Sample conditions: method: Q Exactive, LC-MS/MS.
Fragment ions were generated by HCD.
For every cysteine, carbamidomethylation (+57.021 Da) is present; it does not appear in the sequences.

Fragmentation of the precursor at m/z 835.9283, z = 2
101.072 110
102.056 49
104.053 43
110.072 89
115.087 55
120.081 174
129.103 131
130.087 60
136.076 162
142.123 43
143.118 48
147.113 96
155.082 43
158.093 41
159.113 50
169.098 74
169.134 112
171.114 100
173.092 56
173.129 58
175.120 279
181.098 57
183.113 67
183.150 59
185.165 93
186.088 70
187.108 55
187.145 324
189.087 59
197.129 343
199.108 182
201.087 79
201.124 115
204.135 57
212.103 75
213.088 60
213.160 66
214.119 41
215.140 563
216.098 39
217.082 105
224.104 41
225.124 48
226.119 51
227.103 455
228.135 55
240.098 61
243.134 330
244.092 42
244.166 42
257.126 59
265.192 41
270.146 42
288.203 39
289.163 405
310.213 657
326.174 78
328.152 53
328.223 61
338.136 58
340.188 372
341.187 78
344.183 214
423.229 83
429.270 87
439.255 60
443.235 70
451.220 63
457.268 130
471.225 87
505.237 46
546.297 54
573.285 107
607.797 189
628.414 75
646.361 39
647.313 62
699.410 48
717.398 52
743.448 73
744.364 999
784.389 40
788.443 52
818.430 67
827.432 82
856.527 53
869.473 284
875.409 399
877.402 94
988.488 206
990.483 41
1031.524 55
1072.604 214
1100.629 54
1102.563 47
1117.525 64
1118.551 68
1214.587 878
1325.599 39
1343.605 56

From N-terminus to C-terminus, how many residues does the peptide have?
Peptide length = 15 residues.

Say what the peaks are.
102.06  Imm-E
104.05  Imm-M
155.08  internal AT-H2O
158.09  y1-NH3
169.10  internal PA
173.09  internal AT
175.12  y1
187.15  a2
189.09  internal TD-CO
197.13  b2-H2O
199.11  internal EP-CO
215.14  b2
217.08  internal TD
225.12  internal LE-H2O
227.10  internal EP
243.13  internal LE
289.16  y2
310.21  b3-H2O
326.17  internal TLE-H2O
328.22  b3
340.19  internal LEP
344.18  internal TLE
429.27  a4
439.26  b4-H2O
457.27  b4
471.23  internal PEIM
505.24  y4
607.80  y11 2+
647.31  y6
744.36  y7
875.41  y8
988.49  y9
1117.53  y10
1214.59  y11

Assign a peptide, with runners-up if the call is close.
LTLEPEIMPAATDNR
How sure: 99%